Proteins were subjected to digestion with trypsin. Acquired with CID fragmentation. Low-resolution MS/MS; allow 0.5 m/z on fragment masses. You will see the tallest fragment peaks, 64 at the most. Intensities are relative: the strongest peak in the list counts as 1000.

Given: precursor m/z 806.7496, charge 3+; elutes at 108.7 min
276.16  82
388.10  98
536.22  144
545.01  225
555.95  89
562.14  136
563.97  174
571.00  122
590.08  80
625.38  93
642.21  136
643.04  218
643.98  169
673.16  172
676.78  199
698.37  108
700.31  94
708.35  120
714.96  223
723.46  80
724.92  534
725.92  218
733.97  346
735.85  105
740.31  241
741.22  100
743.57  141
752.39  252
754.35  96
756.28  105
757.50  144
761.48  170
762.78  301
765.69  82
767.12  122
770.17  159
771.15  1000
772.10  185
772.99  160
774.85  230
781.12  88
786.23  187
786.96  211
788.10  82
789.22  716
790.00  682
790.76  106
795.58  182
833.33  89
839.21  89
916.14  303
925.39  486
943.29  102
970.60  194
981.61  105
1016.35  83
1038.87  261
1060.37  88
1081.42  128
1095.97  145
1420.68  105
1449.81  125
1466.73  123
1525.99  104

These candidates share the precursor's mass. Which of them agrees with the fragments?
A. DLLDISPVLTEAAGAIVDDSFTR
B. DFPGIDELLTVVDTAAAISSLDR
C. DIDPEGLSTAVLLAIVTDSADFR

A
Matched ions (b and y): 12 for A, 1 for B and 3 for C.

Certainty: very high, 99%
Fragment assignments: y2 at 276.16 | b11-18(2+) at 590.08 | y5 at 625.38 | y13(2+) at 676.78 | b14(2+) at 698.37 | y6-17 at 723.46 | b15-18(2+) at 724.92 | b15(2+) at 733.97 | y6 at 740.31 | y6 iso1 at 741.22 | b7 at 754.35 | y16(2+) at 833.33 | y7 at 839.21 | y18-18(2+) at 916.14 | y18(2+) at 925.39 | y19(2+) at 981.61 | y21(2+) at 1095.97 | b15 at 1466.73